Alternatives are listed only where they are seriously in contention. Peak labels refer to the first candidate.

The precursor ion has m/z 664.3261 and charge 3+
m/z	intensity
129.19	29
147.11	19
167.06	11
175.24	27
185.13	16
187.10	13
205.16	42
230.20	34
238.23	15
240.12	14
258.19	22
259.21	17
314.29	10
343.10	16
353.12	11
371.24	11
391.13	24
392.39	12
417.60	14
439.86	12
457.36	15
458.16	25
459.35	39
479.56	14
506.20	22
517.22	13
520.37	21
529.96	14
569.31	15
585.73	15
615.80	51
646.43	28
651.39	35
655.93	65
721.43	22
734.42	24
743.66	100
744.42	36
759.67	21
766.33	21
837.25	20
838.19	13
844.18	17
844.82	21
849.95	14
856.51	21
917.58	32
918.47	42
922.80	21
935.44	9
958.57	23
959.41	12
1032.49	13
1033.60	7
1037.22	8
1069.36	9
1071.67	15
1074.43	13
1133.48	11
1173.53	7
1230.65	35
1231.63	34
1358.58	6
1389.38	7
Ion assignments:
743.66  y14(2+)
615.80  y11(2+)
205.16  b2
459.35  y8(2+)
1230.65  y11
651.39  y12(2+)
1231.63  y11 13C
917.58  y8
129.19  y1-H2O
391.13  y3 or b4
734.42  y14-H2O(2+)
506.20  b5
721.43  y6
922.80  y18(2+) or b18(2+)
856.51  b17-H2O(2+)
844.82  y16(2+)
147.11  y1
187.10  b2-H2O
1074.43  b11
517.22  y9(2+)
1032.49  y9
1133.48  y10
1033.60  y9 13C
Call: FGVSDPSAPTDPVTTKEDK
Estimated confidence: very high, 99%
PTMs: none; Chemical formula: C86H135N21O33; Theoretical neutral mass: 1989.9531 Da; Precursor mass error: +1.7 ppm; Matched intensity: 47%; Cleavages seen: 10 of 18; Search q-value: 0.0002; Source protein: Titin isoform X1 (ttn.2, A0AC58GHF7); Protein positions: 29895-29913; Species: Danio rerio; Order not shown by the fragments: F1-G2, S4-D5, P6-S7, P12-V13, T14-D18

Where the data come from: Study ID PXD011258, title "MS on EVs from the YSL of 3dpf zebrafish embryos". Material from Danio rerio was analysed. Experimental condition: material: extracellular vesicles. enzyme=trypsin. For these measurements the instrument was LTQ Orbitrap and fragmentation was done by HCD. Low-resolution MS/MS; allow 0.5 m/z on fragment masses.